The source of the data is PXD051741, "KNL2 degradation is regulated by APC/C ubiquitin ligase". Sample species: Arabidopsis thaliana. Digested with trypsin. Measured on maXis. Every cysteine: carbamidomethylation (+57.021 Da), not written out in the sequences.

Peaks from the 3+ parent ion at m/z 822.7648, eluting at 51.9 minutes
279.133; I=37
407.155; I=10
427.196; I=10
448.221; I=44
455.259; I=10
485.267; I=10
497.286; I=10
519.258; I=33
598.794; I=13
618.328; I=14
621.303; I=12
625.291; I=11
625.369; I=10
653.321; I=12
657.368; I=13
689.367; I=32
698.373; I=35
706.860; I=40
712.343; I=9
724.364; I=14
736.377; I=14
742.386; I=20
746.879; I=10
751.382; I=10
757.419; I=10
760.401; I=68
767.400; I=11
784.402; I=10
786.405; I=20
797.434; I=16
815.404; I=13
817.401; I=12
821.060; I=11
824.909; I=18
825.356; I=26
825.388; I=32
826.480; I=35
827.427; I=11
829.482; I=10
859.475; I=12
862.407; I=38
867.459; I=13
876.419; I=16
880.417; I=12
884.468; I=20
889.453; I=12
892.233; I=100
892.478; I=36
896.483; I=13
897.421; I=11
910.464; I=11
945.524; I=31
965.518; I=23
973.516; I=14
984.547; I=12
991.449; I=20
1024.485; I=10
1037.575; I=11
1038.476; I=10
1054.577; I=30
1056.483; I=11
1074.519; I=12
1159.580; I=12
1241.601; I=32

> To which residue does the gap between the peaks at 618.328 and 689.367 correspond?
The separation is 71.039, consistent with alanine (A) at residue mass 71.037.

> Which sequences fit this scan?
- VVDPSSIVSVAPVGGENVAAVAPGM(ox)K [98%]

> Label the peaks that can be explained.
ion	m/z
y4	448.22
y5-CH4SO	455.26
y5	519.26
y6	618.33
y7-CH4SO	625.37
y7	689.37
b7	698.37
y15²⁺	706.86
y16²⁺	742.39
y8	760.40
b8	797.43
y9	859.48
b9	884.47
b10-H2O	965.52
y10	973.52
b11	1054.58
y12	1159.58

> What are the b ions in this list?
b7, b8, b9 and b11.

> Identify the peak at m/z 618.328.
The peak at m/z 618.328 is assigned to y6, which represents the last 6 residues (VAPGMK), charge 1+.

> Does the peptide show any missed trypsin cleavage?
There are none.